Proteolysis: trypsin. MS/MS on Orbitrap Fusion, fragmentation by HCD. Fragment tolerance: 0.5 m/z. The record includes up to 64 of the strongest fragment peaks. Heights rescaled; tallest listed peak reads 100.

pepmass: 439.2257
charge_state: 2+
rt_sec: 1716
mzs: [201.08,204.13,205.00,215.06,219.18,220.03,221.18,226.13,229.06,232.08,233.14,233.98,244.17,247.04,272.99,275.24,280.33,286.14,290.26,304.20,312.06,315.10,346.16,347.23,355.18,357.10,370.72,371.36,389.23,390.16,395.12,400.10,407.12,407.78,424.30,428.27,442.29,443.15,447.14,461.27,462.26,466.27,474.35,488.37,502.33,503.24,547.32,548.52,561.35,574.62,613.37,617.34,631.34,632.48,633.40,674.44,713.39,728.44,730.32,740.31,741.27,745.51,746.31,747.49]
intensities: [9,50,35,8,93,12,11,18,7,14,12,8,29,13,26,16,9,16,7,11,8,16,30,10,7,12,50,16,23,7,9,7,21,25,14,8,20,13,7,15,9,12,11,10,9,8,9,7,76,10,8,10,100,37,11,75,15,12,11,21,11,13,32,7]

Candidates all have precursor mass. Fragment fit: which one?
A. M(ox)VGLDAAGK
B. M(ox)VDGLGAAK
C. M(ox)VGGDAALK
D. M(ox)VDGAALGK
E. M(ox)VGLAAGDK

Best fit: A
b and y ions matched to peaks: 10 for A, 4 for B, 6 for C, 6 for D and 8 for E.

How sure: very strong
Ions assigned: 204.13 = y2, 275.24 = y3, 346.16 = y4, 461.27 = y5, 631.34 = y7, 730.32 = y8, 247.04 = b2, 304.20 = b3, 674.44 = b7, 613.37 = y7-H2O, 229.06 = b2-H2O, 286.14 = b3-H2O, 219.18 = a2, 713.39 = b8-H2O or y8-NH3, 632.48 = y7 iso1